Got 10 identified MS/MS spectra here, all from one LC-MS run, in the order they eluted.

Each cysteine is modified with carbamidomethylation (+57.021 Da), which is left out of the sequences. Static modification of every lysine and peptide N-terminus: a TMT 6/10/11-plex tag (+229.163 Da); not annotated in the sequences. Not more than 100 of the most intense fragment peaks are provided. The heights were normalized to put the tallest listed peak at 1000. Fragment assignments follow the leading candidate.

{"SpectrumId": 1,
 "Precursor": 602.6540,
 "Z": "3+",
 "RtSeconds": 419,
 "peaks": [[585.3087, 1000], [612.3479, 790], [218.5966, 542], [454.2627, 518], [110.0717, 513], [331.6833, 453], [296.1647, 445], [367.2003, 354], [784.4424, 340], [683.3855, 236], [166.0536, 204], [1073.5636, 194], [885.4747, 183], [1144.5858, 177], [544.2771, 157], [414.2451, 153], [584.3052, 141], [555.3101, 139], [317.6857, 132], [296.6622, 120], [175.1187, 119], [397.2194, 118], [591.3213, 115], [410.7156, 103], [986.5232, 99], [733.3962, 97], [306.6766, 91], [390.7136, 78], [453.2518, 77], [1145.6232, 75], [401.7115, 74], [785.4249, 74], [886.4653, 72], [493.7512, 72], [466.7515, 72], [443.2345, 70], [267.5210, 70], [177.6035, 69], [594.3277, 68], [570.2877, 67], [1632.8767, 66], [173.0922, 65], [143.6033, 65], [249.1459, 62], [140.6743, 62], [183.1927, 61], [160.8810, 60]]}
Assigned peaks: 175.1187 (y1 +R); 414.2451 (y4 +PAA); 612.3479 (y6 +PT); 306.6766 (y6^2); 683.3855 (y7 +A); 784.4424 (y8 +T); 885.4747 (y9 +T); 986.5232 (y10 +T); 1073.5636 (y11 +S); 1144.5858 (y12 +A); 454.2627 (b2 +SH); 591.3213 (b3 +H); 296.1647 (b3^2); 331.6833 (b4^2 +A); 733.3962 (b5 +A); 367.2003 (b5^2); 410.7156 (b6^2 +S); 397.2194 (y4-17); 249.1459 (y5-18^2); 594.3277 (y6-18); 401.7115 (b6-18^2); 173.0922 (internal-TA); 110.0717 (imm. H)
Interpretation: SHHAASTTTAPTPAAR 99%
Chemical formula: C73[13C]4H125N24[15N]O25
Neutral mass: 1804.940 Da

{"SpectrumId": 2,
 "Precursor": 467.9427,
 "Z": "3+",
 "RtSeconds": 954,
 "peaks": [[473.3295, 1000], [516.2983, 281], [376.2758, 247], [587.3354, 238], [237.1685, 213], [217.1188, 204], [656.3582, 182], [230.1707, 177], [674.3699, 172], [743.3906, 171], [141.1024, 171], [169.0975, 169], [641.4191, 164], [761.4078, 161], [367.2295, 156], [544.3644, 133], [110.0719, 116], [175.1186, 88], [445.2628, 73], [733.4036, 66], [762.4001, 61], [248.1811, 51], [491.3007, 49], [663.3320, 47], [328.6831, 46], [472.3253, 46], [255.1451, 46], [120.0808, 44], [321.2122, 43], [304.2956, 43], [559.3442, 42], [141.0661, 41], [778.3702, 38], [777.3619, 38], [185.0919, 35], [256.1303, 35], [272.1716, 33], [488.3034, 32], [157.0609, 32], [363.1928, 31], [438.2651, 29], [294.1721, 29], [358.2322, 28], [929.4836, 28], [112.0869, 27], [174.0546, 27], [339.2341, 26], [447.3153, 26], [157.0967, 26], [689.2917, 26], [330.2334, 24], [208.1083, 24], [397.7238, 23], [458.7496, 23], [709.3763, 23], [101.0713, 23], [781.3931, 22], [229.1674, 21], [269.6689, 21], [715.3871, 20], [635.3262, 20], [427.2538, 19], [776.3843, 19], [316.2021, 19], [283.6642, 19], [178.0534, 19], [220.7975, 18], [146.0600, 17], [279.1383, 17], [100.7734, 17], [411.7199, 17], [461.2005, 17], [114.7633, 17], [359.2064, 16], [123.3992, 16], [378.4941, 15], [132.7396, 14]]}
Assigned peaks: 376.2758 (y1 +K); 473.3295 (y2 +P); 237.1685 (y2^2); 544.3644 (y3 +A); 641.4191 (y4 +P); 321.2122 (y4^2); 358.2322 (b2 +GA); 445.2628 (b3 +S); 516.2983 (b4 +A); 587.3354 (b5 +A); 674.3699 (b6 +S); 761.4078 (b7 +S); 929.4836 (b9 +PA); 427.2538 (b3-18); 656.3582 (b6-18); 743.3906 (b7-18); 330.2334 (a2); 488.3034 (a4); 559.3442 (a5); 733.4036 (a7); 141.1024 (internal-PA-28); 157.0967 (internal-SP-28); 169.0975 (internal-PA); 185.0919 (internal-SP); 256.1303 (internal-SPA); 230.1707 (tag ion)
Interpretation: GASAASSPAPK 99%
Chemical formula: C55[13C]8H106N14[15N]2O19
Neutral mass: 1400.806 Da

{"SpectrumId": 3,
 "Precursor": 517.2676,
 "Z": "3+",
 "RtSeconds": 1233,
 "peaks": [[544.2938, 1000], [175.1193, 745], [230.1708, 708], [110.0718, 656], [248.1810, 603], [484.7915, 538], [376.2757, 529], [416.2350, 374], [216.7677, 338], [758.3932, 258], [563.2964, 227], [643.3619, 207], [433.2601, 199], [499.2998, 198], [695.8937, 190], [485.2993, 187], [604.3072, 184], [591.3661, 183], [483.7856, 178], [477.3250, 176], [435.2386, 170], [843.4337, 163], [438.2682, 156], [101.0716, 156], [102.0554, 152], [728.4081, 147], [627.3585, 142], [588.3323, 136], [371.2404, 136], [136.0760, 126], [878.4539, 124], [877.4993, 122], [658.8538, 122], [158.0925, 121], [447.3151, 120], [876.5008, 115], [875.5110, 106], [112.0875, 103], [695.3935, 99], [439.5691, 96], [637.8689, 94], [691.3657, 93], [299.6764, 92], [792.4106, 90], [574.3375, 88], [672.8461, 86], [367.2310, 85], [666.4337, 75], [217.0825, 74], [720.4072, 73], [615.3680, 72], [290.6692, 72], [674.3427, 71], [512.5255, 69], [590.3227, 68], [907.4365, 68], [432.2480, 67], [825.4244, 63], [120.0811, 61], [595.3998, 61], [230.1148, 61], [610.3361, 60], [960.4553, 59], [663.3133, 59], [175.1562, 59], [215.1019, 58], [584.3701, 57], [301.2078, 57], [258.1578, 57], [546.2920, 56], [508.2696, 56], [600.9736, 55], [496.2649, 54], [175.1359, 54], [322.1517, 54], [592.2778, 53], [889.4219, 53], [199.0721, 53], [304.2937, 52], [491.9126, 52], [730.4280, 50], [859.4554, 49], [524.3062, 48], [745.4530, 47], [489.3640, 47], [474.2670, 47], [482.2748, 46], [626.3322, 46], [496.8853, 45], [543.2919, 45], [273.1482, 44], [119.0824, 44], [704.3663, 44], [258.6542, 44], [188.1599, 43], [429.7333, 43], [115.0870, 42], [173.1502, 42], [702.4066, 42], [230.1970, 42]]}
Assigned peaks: 175.1193 (y1 +R); 322.1517 (y2 +M[Oxidation]); 435.2386 (y3 +L); 563.2964 (y4 +Q); 691.3657 (y5 +Q); 792.4106 (y6 +T); 907.4365 (y7 +D); 301.2078 (b1 +A); 416.2350 (b2 +D); 544.2938 (b3 +Q); 643.3619 (b4 +V); 758.3932 (b5 +D); 158.0925 (y1-17); 258.1578 (y2-64); 371.2404 (y3-64); 499.2998 (y4-64); 627.3585 (y5-64); 728.4081 (y6-64); 843.4337 (y7-64); 889.4219 (y7-18); 626.3322 (b4-17); 615.3680 (a4); 101.0716 (imm. Q); 112.0875 (imm. R-17); 230.1708 (tag ion)
Interpretation: ADQVDTQQLM[Oxidation]R 99%
Chemical formula: C60[13C]4H109N18[15N]O23S
Neutral mass: 1548.781 Da

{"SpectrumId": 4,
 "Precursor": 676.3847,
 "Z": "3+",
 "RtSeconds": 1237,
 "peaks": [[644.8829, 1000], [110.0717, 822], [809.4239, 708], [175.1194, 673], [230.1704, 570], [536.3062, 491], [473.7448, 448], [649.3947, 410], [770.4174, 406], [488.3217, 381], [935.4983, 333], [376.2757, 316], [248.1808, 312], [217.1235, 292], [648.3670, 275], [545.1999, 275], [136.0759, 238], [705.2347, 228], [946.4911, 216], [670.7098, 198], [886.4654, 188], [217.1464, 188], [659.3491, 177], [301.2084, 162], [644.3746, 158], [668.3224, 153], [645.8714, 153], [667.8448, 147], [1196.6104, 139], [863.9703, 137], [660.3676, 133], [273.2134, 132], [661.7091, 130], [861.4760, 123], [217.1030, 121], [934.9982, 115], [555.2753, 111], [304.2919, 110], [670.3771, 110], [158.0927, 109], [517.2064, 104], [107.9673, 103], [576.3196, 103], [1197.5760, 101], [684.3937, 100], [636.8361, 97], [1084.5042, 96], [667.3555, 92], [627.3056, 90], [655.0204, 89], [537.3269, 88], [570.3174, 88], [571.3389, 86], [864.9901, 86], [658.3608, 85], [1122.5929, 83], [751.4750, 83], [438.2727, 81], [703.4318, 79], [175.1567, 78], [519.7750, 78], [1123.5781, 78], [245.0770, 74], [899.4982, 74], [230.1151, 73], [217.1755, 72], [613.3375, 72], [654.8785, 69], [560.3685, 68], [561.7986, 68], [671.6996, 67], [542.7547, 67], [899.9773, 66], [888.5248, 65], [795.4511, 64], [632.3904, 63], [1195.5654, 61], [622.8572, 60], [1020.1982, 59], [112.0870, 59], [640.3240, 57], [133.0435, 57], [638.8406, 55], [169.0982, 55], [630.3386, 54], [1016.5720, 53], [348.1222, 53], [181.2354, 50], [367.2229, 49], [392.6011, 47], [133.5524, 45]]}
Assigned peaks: 175.1194 (y1 +R); 488.3217 (y4 +VTL); 660.3676 (y6 +GD); 886.4654 (y8 +PE); 570.3174 (y10^2 +PR); 638.8406 (y11^2 +H); 795.4511 (y14^2 +VTL); 863.9703 (y15^2 +H); 576.3196 (y15^3); 301.2084 (b1 +A); 438.2727 (b2 +H); 537.3269 (b3 +V); 751.4750 (b5 +TL); 888.5248 (b6 +H); 571.3389 (b8^2 +PR); 684.3937 (b10^2 +PE); 770.4174 (b12^2 +GD); 158.0927 (y1-17); 1122.5929 (y10-17); 561.7986 (y10-17^2); 630.3386 (y11-17^2); 861.4760 (b14-18^2); 273.2134 (a1); 670.3771 (prec-18^3); 670.7098 (prec-17^3); 110.0717 (imm. H); 112.0870 (imm. R-17); 230.1704 (tag ion)
Interpretation: AHVTLHPRPEGDVTLR 99%
Chemical formula: C86[13C]4H148N27[15N]O25
Neutral mass: 2026.132 Da

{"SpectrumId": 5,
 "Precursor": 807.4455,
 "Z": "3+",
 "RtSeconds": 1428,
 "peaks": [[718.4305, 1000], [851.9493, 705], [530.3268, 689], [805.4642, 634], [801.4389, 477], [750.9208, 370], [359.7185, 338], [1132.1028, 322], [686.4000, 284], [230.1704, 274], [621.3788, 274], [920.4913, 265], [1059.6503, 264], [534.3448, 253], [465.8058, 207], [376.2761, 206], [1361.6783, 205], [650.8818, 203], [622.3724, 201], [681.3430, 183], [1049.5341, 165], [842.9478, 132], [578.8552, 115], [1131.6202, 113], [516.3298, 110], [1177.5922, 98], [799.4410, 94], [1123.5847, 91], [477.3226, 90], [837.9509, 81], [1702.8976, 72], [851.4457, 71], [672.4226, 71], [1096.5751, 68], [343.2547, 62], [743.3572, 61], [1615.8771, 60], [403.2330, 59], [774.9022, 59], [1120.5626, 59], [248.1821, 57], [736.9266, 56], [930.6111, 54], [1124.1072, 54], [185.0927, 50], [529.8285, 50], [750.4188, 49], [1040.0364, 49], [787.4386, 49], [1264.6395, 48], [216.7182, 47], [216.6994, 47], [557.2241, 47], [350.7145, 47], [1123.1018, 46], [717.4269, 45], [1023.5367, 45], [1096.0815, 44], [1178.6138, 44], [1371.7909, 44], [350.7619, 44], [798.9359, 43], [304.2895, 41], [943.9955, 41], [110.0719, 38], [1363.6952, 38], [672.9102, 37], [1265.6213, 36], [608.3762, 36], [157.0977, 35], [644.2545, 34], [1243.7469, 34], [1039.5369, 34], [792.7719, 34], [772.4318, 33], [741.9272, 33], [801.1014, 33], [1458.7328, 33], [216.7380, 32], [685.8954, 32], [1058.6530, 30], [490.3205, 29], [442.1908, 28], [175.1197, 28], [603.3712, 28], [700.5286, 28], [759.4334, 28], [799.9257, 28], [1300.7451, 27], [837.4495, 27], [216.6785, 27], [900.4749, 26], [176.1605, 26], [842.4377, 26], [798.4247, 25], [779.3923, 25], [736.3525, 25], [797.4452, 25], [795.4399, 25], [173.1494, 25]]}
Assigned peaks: 376.2761 (y1 +K); 477.3226 (y2 +T); 534.3448 (y3 +G); 621.3788 (y4 +S); 718.4305 (y5 +P); 359.7185 (y5^2); 805.4642 (y6 +S); 403.2330 (y6^2); 920.4913 (y7 +D); 1049.5341 (y8 +E); 1120.5626 (y9 +A); 1177.5922 (y10 +G); 1264.6395 (y11 +S); 1361.6783 (y12 +P); 681.3430 (y12^2); 1039.5369 (y16^2); 343.2547 (b1 +L); 350.7619 (b2^2 +K); 930.6111 (b4 +TE); 465.8058 (b4^2); 1059.6503 (b5 +E); 530.3268 (b5^2); 578.8552 (b6^2 +P); 1243.7469 (b7 +S); 622.3724 (b7^2); 1300.7451 (b8 +G); 650.8818 (b8^2); 1371.7909 (b9 +A); 686.4000 (b9^2); 750.9208 (b10^2 +E); 1615.8771 (b11 +D); 1702.8976 (b12 +S); 851.9493 (b12^2); 900.4749 (b13^2 +P); 943.9955 (b14^2 +S); 516.3298 (y3-18); 603.3712 (y4-18); 350.7145 (y5-18^2); 799.9257 (b11-17^2); 842.9478 (b12-18^2); 801.4389 (prec-18^3); 157.0977 (internal-PS-28); 185.0927 (internal-PS); 442.1908 (internal-PSGAE); 557.2241 (internal-PSGAED); 230.1704 (tag ion); 1040.0364 (y16^2+i)
Interpretation: LKTEEPSGAEDSPSGTK 99%
Chemical formula: C95[13C]12H177N22[15N]3O37
Neutral mass: 2419.315 Da

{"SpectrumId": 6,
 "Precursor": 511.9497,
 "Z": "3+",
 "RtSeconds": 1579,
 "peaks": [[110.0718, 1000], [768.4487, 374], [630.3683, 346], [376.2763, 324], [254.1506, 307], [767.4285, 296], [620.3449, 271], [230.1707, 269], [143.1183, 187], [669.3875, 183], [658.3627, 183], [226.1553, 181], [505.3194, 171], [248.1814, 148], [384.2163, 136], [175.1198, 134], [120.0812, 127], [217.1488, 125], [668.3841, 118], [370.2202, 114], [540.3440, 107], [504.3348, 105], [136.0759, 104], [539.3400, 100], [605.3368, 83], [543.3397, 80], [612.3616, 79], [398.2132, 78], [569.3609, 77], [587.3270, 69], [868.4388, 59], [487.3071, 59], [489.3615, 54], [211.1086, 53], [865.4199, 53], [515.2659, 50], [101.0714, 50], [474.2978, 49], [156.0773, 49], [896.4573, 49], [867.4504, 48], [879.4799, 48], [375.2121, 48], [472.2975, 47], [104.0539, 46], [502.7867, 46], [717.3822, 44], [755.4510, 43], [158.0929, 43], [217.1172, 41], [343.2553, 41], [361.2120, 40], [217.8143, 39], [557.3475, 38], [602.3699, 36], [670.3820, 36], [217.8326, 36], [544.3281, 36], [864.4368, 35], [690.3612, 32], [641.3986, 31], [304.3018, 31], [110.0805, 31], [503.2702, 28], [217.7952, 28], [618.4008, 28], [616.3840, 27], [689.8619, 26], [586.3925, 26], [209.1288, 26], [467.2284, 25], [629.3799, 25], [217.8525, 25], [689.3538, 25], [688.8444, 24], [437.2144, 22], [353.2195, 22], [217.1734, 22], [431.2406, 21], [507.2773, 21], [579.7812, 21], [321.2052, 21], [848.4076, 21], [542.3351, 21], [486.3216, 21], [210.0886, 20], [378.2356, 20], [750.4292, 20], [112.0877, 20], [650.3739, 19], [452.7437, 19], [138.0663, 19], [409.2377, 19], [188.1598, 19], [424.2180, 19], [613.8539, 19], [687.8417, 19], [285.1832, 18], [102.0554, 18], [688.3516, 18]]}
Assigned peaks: 376.2763 (y1 +K); 505.3194 (y2 +E); 620.3449 (y3 +D); 452.7437 (y5^2 +HF); 343.2553 (b1 +L); 472.2975 (b2 +E); 543.3397 (b3 +A); 630.3683 (b4 +S); 767.4285 (b5 +H); 384.2163 (b5^2); 515.2659 (b7^2 +FD); 579.7812 (b8^2 +E); 487.3071 (y2-18); 612.3616 (b4-18); 375.2121 (b5-18^2); 602.3699 (a4); 102.0554 (imm. E); 110.0718 (imm. H); 120.0812 (imm. F); 230.1707 (tag ion)
Interpretation: LEASHFDEK 99%
Chemical formula: C63[13C]8H110N14[15N]2O21
Neutral mass: 1532.827 Da

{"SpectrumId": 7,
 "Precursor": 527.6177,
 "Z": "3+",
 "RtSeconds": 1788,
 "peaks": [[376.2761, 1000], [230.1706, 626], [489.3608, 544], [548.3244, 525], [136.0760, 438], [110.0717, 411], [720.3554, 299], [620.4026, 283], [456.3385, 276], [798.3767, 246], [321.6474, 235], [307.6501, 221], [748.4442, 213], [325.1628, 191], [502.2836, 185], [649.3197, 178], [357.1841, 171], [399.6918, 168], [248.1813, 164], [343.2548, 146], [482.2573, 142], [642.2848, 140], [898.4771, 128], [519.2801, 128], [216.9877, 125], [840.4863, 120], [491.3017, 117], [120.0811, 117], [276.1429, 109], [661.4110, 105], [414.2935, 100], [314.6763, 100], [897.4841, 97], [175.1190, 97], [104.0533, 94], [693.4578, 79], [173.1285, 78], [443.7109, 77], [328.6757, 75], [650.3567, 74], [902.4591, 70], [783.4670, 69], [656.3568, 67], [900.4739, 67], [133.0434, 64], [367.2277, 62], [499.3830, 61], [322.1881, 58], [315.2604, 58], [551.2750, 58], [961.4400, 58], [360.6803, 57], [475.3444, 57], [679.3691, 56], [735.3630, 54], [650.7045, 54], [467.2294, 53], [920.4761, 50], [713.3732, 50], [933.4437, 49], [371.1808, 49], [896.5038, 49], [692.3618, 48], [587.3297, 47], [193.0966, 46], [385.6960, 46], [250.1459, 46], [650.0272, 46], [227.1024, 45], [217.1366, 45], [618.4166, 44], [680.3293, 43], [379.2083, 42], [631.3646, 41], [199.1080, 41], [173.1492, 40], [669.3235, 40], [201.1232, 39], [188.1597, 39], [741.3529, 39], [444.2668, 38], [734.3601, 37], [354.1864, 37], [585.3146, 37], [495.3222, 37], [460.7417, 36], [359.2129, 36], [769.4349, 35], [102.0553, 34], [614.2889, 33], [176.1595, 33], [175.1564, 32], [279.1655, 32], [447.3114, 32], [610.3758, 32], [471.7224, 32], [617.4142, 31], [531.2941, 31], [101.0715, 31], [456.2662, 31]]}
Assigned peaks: 376.2761 (y1 +K); 489.3608 (y2 +L); 620.4026 (y3 +M); 783.4670 (y4 +Y); 840.4863 (y5 +G); 367.2277 (b1 +H); 482.2573 (b2 +D); 642.2848 (b3 +C); 321.6474 (b3^2); 741.3529 (b4 +V); 371.1808 (b4^2); 798.3767 (b5 +G); 399.6918 (b5^2); 961.4400 (b6 +Y); 614.2889 (a3); 933.4437 (a6); 104.0533 (imm. M); 110.0717 (imm. H); 133.0434 (imm. C(cam)); 136.0760 (imm. Y); 230.1706 (tag ion)
Interpretation: HDCVGYMLK 99%
Chemical formula: C64[13C]8H115N15[15N]2O18S2
Neutral mass: 1579.831 Da
Looks chimeric with: SQGM[Oxidation]ALSLGDK (3+), giving 491.3017 (y2); 502.2836 (b3); 548.3244 (y3); 649.3197 (b4); 661.4110 (y4); 720.3554 (b5); 748.4442 (y5); 920.4761 (b7)

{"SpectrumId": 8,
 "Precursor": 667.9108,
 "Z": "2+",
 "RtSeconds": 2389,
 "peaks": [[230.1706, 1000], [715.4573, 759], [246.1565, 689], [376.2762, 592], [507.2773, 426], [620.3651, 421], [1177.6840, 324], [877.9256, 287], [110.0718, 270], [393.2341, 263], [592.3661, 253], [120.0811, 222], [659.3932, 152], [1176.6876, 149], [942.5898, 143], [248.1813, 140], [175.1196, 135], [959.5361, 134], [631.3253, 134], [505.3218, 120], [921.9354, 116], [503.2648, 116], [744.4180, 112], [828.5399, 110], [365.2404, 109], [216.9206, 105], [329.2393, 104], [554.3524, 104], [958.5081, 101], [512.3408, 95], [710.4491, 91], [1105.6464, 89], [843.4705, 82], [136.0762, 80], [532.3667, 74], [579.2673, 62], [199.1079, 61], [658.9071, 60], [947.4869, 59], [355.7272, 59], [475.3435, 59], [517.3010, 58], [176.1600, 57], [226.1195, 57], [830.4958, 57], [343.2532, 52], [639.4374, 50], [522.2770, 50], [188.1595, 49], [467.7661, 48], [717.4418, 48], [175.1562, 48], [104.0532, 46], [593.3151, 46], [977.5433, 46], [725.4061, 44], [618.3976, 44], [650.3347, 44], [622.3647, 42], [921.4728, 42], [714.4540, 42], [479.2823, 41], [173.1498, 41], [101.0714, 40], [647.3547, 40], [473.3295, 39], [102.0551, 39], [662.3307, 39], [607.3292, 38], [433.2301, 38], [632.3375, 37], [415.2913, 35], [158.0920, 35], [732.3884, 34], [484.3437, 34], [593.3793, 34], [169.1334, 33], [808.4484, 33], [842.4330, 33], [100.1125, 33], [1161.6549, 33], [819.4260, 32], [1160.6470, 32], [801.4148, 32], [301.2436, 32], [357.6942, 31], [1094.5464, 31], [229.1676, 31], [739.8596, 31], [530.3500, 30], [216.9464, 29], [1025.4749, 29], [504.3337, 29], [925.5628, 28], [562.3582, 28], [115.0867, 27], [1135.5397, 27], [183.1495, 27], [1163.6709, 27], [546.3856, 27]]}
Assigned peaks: 376.2762 (y1 +K); 505.3218 (y2 +E); 618.3976 (y3 +L); 715.4573 (y4 +P); 828.5399 (y5 +L); 942.5898 (y6 +N); 393.2341 (b1 +Y); 507.2773 (b2 +N); 620.3651 (b3 +L); 830.4958 (b5 +PL); 959.5361 (b6 +E); 925.5628 (y6-17); 365.2404 (a1); 479.2823 (a2); 592.3661 (a3); 658.9071 (prec-18^2); 659.3932 (prec-17^2); 102.0551 (imm. E); 136.0762 (imm. Y); 230.1706 (tag ion)
Interpretation: YNLPLEK 99%
Chemical formula: C57[13C]8H105N11[15N]2O16
Neutral mass: 1333.807 Da
Looks chimeric with: VMNTGSQFVM[Oxidation]EGVK (3+), giving 475.3435 (y2); 532.3667 (y3); 732.3884 (b5); 808.4484 (y5); 819.4260 (b6); 947.4869 (b7); 1094.5464 (b8)

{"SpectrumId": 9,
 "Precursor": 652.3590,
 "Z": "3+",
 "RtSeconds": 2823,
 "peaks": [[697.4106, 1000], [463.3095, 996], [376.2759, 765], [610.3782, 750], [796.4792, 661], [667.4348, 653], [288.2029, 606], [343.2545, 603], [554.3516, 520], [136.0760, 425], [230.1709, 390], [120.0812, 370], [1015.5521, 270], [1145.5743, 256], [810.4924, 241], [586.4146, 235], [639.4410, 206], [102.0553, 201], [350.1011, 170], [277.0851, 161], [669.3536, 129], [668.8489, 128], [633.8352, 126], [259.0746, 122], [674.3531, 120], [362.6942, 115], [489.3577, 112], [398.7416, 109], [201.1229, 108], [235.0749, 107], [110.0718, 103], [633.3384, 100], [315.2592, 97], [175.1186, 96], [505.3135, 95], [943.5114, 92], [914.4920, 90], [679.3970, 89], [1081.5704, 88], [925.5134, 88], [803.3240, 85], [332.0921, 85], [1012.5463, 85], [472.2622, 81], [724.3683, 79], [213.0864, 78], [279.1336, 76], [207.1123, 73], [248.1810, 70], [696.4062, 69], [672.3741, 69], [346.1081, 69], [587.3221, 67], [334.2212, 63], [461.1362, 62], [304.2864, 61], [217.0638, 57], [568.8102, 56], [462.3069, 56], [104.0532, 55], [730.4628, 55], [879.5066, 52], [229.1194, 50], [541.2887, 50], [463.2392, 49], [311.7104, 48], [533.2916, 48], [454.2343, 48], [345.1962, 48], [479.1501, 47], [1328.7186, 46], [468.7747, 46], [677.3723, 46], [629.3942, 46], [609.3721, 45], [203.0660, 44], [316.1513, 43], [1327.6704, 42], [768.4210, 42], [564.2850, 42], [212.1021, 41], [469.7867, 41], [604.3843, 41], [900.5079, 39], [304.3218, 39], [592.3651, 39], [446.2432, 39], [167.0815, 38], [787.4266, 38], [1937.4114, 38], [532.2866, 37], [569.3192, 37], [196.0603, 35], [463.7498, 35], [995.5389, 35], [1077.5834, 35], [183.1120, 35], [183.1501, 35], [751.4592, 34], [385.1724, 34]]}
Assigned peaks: 376.2759 (y1 +K); 463.3095 (y2 +S); 610.3782 (y3 +F); 697.4106 (y4 +S); 810.4924 (y5 +L); 925.5134 (y6 +D); 1012.5463 (y7 +S); 343.2545 (b1 +I); 554.3516 (b3 +PN); 667.4348 (b4 +I); 796.4792 (b5 +E); 943.5114 (b6 +M[Oxidation]); 1145.5743 (b8 +SD); 592.3651 (y3-18); 679.3970 (y4-18); 1081.5704 (b8-64); 1327.6704 (b10-18); 315.2592 (a1); 639.4410 (a4); 183.1120 (internal-LS-18); 201.1229 (internal-LS); 203.0660 (internal-SD); 212.1021 (internal-PN); 217.0638 (internal-M[Oxidation]S-18); 229.1194 (internal-DL); 235.0749 (internal-M[Oxidation]S); 259.0746 (internal-EM[Oxidation]-18); 277.0851 (internal-EM[Oxidation]); 316.1513 (internal-SDL); 332.0921 (internal-M[Oxidation]SD-18); 350.1011 (internal-M[Oxidation]SD); 102.0553 (imm. E); 104.0532 (imm. M); 120.0812 (imm. F); 230.1709 (tag ion)
Interpretation: IPNIEM[Oxidation]SDLSFSK 99%
Chemical formula: C81[13C]8H145N17[15N]2O27S
Neutral mass: 1954.055 Da

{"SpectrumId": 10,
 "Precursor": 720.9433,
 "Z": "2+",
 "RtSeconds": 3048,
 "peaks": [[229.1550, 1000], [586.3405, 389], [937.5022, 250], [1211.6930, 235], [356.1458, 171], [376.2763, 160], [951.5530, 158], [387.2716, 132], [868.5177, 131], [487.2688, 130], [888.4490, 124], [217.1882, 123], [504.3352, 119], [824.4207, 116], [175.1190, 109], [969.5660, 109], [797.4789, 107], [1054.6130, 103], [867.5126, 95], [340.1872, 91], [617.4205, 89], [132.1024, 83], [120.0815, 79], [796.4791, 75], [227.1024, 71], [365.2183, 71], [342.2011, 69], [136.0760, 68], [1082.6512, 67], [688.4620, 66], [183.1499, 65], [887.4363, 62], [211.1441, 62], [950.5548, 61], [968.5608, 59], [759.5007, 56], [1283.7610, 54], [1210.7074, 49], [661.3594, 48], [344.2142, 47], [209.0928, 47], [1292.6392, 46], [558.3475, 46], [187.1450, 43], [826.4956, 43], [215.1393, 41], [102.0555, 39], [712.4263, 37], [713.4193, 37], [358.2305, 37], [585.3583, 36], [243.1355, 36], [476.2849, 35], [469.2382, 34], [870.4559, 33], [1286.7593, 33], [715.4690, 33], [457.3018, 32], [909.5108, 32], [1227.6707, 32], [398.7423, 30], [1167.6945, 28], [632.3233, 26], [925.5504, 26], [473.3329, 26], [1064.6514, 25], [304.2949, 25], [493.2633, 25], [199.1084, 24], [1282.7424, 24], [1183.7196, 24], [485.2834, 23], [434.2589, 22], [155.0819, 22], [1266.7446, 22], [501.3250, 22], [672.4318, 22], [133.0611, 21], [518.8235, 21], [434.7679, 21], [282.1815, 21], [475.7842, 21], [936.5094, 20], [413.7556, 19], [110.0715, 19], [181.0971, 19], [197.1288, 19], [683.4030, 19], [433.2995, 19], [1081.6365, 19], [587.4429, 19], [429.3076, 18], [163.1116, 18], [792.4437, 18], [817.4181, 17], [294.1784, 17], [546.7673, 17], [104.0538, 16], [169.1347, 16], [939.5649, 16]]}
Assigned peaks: 175.1190 (y1 +R); 387.2716 (y3 +LV); 344.2142 (b1 +N); 457.3018 (b2 +I); 585.3583 (b3 +Q); 713.4193 (b4 +Q); 826.4956 (b5 +L); 939.5649 (b6 +I); 1054.6130 (b7 +D); 1167.6945 (b8 +L); 1266.7446 (b9 +V); 429.3076 (a2); 712.4263 (prec-17^2)
Interpretation: NIQQLIDLVR 90%
Chemical formula: C61[13C]4H114N17[15N]O18
Neutral mass: 1439.872 Da

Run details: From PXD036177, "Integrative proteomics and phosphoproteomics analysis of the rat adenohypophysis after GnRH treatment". Biological source: Rattus norvegicus. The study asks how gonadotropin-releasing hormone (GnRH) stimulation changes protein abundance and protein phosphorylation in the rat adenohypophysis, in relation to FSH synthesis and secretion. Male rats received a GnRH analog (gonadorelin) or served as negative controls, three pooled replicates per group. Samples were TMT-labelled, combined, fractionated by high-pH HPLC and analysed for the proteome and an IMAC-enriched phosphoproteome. The sample: material: adenohypophysis; multiplexed conditions: negative control and GnRH (gonadorelin) treated. The enzyme used for digestion was trypsin. The spectra come from Q Exactive HF, and fragmentation was by HCD.